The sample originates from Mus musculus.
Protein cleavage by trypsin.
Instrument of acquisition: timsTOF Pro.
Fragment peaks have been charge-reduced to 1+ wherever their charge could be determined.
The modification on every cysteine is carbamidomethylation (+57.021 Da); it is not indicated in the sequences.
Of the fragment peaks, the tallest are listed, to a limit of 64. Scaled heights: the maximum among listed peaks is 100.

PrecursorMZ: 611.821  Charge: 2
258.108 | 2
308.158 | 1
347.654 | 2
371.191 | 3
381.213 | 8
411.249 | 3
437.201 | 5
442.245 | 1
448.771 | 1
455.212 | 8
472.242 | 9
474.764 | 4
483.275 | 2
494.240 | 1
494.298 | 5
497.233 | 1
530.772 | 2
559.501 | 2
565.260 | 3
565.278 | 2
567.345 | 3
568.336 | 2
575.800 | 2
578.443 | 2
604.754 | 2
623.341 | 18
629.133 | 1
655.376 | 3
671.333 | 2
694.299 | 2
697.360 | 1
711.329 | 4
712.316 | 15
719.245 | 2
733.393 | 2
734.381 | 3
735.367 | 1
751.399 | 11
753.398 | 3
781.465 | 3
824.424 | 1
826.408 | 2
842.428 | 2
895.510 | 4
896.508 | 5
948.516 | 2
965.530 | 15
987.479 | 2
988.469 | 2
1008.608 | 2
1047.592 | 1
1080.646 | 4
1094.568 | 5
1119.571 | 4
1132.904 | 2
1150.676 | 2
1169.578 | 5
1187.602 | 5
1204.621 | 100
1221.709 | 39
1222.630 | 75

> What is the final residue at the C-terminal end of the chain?
K, that is, lysine.

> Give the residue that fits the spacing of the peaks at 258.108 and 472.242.
Gap of 214.134 observed, consistent with residue mass 214.132 for lysine (K) with hydroxyisobutyrylation.

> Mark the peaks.
b_2 = 258.108 | internal QEL = 371.191 | y_3 = 381.213 | b_3-17 = 455.212 | b_3 = 472.242 | y_7^2+ = 483.275 | b_7-18^2+ = 494.240 | y_4 = 494.298 | y_5 = 623.341 | b_5-18 = 711.329 | b_5-17 = 712.316 | y_6-18 = 733.393 | y_6-17 = 734.381 | y_6 = 751.399 | b_6-18 = 824.424 | b_6 = 842.428 | y_7-17 = 948.516 | y_7 = 965.530 | b_7-18 = 987.479 | b_7-17 = 988.469 | y_8 = 1094.568 | p = 1222.630

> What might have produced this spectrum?
QEK[hydroxyisobutyryl]QELYAK (prob. 0.90)

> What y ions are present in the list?
y3, y4, y5, y6, y7 and y8.

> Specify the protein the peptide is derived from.
Golgb1 protein (Golgb1, B2RWW2), residues 1630 to 1638.